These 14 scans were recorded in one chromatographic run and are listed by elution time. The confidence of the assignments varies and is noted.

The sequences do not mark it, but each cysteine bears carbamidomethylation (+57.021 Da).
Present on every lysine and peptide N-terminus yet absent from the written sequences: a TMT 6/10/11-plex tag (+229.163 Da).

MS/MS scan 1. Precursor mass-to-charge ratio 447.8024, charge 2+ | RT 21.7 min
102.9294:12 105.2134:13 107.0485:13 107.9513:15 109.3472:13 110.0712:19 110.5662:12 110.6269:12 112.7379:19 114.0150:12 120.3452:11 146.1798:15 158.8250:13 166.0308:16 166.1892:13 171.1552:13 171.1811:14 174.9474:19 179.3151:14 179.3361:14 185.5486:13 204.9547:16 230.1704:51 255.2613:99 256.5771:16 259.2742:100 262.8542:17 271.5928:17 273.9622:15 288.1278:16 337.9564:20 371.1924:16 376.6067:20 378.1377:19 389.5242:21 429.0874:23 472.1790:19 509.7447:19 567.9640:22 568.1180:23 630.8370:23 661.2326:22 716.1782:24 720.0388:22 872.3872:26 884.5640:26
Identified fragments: no ion series assigned
Rank 1: none found

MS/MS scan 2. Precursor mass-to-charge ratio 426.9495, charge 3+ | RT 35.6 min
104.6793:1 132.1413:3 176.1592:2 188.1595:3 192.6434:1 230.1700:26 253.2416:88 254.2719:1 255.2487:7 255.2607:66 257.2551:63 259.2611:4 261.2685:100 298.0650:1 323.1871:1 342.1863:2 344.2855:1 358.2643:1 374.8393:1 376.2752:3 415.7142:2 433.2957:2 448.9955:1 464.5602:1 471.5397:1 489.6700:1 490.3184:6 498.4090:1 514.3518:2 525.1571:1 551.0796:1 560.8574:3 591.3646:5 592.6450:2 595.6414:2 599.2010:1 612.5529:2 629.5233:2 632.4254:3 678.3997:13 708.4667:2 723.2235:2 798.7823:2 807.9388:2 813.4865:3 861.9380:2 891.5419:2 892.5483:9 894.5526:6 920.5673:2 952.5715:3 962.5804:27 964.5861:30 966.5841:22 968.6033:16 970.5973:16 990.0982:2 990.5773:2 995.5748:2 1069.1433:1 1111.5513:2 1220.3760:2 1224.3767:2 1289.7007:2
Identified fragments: no ion series assigned
Rank 1: unassigned

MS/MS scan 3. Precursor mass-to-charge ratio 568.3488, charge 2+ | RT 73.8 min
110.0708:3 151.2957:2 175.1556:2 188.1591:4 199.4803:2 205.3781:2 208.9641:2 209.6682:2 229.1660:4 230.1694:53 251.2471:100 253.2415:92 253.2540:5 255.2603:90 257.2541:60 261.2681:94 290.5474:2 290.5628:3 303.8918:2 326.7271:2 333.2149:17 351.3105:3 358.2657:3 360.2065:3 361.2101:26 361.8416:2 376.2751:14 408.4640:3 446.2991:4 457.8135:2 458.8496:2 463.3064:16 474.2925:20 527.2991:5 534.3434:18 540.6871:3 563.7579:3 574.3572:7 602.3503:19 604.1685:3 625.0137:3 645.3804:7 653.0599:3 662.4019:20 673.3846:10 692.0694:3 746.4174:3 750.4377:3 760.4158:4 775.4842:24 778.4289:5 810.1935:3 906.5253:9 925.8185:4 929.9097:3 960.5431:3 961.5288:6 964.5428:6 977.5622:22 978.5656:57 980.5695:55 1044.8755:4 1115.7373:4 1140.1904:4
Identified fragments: no ion series assigned
Rank 1: none found

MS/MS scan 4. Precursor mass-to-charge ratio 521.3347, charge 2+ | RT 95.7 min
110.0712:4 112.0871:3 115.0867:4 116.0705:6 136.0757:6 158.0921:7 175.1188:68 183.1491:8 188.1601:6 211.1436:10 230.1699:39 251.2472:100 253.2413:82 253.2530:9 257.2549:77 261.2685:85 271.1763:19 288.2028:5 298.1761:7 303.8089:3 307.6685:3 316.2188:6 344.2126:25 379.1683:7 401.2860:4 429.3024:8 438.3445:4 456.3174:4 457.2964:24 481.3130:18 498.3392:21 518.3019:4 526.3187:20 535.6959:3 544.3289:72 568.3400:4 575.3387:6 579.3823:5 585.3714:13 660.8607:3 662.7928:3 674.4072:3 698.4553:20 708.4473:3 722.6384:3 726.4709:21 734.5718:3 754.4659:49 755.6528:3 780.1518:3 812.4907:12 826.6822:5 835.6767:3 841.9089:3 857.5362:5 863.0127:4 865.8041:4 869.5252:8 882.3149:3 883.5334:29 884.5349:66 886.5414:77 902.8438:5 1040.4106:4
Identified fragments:
y1 175.12
y2 288.20
y3 401.29
y4 498.34
y5 585.37
y6 698.46
b1 344.21
b2 457.30
b3 544.33
b5 754.47
y1-NH3 158.09
y2-NH3 271.18
y4-NH3 481.31
y5-NH3 568.34
b3-H2O 526.32
a1 316.22
a2 429.30
a5 726.47
int(ISP) 298.18
immonium R-NH3 112.09
whole tag 230.17
Rank 1: NISPLIR
How sure: 0.95
Could also be: none close
Mods: only the fixed ones
Molecular formula: C44[13C]4H85N12[15N]O12

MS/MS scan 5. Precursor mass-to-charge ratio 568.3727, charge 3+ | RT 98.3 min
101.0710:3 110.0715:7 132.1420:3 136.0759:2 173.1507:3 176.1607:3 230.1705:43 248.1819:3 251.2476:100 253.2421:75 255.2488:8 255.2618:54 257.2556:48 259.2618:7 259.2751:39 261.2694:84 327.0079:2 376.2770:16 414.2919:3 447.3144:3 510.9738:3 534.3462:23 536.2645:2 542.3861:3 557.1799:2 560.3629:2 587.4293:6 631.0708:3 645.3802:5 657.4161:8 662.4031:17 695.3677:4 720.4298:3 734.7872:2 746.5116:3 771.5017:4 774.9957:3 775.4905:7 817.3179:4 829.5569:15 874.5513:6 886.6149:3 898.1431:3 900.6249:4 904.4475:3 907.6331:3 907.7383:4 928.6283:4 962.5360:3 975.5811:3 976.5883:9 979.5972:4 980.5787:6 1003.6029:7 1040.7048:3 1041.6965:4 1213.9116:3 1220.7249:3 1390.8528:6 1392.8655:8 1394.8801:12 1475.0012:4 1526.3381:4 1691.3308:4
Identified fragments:
y1 376.28
y5 775.49
y6 874.55
y7 1003.60
b1 587.43
b3 829.56
b4 928.63
a4 900.62
immonium Q 101.07
whole tag 230.17
Rank 1: KLEVSLAQK
How sure: 0.45
Could also be: KLEVLSAQK 0.30; anything else 0.25
These differ by one swap of neighbours.

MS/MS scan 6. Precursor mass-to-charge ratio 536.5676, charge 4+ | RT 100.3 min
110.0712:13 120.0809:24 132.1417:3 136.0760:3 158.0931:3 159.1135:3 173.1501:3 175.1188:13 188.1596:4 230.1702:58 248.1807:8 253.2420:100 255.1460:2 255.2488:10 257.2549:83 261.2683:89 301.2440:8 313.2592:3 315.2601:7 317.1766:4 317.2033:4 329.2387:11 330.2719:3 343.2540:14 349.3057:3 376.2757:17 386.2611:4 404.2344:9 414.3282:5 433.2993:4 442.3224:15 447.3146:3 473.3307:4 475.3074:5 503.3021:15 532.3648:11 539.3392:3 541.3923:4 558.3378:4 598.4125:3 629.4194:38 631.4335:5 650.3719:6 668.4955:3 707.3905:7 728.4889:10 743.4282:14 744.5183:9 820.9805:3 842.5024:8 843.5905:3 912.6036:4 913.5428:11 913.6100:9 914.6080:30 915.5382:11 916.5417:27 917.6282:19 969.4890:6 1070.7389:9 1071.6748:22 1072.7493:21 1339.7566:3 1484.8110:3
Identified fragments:
y1 175.12
y10²⁺ 820.98
b1 317.20
b2 404.23
b3 503.30
b4 650.37
b5 707.39
b7 969.49
y1-NH3 158.09
a3 475.31
immonium F 120.08
whole tag 230.17
Rank 1: SSVFGFDEKGKVR
How sure: 0.90
Could also be: none close
Mods: only the fixed ones
Molecular formula: C89[13C]12H162N21[15N]3O26

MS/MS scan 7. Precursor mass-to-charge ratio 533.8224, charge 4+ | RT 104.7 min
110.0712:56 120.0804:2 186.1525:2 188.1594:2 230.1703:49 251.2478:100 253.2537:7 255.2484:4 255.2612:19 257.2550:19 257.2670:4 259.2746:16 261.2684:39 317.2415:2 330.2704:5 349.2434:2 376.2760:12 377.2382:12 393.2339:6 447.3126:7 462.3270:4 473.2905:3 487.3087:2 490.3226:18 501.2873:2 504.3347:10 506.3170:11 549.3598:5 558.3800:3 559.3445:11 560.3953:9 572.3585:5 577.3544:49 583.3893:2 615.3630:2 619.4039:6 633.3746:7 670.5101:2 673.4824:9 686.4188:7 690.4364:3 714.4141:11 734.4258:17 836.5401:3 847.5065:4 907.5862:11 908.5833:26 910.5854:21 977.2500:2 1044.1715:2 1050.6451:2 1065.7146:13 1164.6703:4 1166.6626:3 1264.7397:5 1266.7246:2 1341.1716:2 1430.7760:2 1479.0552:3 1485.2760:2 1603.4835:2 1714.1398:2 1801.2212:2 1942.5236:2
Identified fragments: no ion series assigned
Rank 1: none found

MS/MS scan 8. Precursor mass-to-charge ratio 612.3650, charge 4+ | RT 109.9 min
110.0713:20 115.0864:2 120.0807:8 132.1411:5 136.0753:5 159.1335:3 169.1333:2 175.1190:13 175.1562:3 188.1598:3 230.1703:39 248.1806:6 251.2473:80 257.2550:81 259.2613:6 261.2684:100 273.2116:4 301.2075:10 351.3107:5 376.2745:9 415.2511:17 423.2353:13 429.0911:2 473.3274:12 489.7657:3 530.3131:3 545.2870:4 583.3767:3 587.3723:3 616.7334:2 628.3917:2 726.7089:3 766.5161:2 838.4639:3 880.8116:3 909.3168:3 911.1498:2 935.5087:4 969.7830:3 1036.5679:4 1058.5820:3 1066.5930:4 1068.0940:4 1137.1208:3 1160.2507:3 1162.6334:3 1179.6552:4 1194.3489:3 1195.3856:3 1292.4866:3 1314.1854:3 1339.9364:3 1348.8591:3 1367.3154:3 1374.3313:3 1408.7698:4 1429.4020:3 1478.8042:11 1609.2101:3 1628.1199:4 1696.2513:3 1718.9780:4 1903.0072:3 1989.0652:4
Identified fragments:
y1 175.12
y3 423.24
y11 1478.80
b1 301.21
b2 415.25
y6-NH3 935.51
y8-NH3 1162.63
a1 273.21
immonium F 120.08
whole tag 230.17
Rank 1: ANPVKAEVNLGKDFTR
How sure: 0.85
Could also be: anything else 0.15
Mods: only the fixed ones
Molecular formula: C101[13C]12H187N26[15N]3O30

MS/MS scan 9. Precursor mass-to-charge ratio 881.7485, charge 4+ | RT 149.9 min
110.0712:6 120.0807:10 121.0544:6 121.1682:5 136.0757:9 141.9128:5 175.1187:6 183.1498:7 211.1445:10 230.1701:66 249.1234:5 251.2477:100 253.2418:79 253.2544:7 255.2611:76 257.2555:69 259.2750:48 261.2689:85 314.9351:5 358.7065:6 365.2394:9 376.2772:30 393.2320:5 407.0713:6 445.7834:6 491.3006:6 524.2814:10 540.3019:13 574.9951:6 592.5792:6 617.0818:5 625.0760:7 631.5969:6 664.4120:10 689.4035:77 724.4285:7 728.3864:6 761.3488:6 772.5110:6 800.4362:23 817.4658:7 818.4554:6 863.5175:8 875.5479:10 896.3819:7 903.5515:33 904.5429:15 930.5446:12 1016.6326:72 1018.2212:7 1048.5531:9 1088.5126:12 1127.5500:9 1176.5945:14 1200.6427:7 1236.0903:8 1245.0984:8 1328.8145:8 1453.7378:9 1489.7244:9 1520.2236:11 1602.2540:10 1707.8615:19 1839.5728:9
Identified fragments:
y1 376.28
y2 491.30
y4 689.40
y5 817.47
y6 930.54
b3 772.51
b4 903.55
b5 1016.63
b8²⁺ 664.41
y5-NH3 800.44
immonium F 120.08
immonium Y 136.08
whole tag 230.17
Rank 1: KQGMLPLTFANPSDYDKIQPTDK
How sure: 0.90
Could also be: none close
Mods: only the fixed ones
Molecular formula: C148[13C]16H263N33[15N]4O45S

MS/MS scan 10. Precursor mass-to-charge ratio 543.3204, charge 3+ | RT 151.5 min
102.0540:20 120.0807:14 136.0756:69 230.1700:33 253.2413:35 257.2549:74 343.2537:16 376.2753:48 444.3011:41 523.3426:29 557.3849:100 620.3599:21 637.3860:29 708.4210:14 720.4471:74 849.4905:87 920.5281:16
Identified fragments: no ion series assigned
Rank 1: unknown

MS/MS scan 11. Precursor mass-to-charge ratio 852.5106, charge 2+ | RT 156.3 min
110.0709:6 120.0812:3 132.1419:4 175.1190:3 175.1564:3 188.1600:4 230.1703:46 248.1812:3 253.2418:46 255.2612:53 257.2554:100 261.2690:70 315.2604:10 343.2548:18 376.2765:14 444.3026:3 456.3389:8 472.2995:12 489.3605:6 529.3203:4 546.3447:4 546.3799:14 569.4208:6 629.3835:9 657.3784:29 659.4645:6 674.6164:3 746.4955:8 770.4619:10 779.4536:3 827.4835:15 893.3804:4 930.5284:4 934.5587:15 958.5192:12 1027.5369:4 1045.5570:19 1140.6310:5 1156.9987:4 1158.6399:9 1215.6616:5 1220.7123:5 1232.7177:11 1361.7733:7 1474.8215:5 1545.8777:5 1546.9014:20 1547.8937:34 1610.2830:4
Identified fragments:
y1 376.28
y3 546.38
y4 659.46
y5 746.50
y10 1361.77
b1 343.25
b6 958.52
b7 1045.56
b8 1158.64
b7-H2O 1027.54
b8-H2O 1140.63
a1 315.26
a6 930.53
immonium F 120.08
whole tag 230.17
Rank 1: LASYFFSILGK
How sure: 0.65
Could also be: LASYFFSIGLK 0.15; anything else 0.20
These differ by one swap of neighbours.

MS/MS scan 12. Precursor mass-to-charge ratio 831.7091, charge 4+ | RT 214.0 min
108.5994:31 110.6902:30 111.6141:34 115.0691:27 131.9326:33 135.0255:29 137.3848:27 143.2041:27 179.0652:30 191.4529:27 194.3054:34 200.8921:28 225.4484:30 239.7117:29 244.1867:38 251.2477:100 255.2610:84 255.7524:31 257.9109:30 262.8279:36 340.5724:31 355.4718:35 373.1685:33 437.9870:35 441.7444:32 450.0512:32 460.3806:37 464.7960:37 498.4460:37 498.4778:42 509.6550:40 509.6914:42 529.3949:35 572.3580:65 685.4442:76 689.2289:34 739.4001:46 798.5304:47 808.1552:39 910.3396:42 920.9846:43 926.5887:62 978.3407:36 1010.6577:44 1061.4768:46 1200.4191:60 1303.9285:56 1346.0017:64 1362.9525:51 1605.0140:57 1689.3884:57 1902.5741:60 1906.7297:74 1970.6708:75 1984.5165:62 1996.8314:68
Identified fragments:
y12²⁺ 920.98
b4 572.36
b5 685.44
b6 798.53
b7 926.59
Rank 1: LASALLQLAANTSSVSECFKEDGPK
How sure: 0.60
Could also be: anything else 0.40

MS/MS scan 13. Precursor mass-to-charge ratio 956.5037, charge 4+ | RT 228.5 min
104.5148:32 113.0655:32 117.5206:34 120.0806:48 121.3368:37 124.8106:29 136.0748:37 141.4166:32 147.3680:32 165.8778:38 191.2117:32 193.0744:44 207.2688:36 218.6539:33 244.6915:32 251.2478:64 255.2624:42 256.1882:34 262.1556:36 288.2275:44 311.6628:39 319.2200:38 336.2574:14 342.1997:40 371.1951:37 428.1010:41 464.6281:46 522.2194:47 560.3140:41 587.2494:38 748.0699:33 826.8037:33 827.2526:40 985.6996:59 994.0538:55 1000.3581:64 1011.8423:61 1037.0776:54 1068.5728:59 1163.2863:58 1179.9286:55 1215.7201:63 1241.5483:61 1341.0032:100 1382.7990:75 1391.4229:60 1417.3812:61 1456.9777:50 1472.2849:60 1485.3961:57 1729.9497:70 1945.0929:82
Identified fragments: no ion series assigned
Rank 1: no reliable match

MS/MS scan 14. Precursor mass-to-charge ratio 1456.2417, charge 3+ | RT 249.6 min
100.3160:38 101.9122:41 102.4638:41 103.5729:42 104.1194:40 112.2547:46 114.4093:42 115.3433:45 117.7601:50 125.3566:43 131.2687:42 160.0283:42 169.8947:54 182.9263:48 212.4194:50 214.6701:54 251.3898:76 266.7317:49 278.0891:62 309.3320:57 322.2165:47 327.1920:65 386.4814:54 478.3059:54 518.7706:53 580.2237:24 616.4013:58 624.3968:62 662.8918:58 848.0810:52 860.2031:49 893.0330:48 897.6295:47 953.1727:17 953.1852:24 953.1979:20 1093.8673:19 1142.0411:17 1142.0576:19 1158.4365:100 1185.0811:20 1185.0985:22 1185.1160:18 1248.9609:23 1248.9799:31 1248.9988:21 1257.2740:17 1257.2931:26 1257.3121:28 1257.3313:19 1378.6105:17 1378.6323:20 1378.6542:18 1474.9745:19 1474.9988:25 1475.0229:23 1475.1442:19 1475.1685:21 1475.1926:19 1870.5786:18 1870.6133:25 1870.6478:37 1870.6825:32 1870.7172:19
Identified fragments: no ion series assigned
Rank 1: not identified

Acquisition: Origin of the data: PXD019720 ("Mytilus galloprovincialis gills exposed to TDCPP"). The sample was taken from Mytilus galloprovincialis. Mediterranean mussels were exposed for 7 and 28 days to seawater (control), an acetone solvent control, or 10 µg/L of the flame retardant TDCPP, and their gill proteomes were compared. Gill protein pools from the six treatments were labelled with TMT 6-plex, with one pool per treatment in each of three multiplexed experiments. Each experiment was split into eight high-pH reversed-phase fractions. Sample details: run type: fraction series; material: gills; mixed conditions: control, solvent control (acetone) and TDCPP 10 µg/L at 7 and 28 days; extract: high pH reversed-phase peptide fraction; fraction: fraction 7. Peptides were generated by digestion with trypsin. Spectra were acquired on LTQ Orbitrap Elite.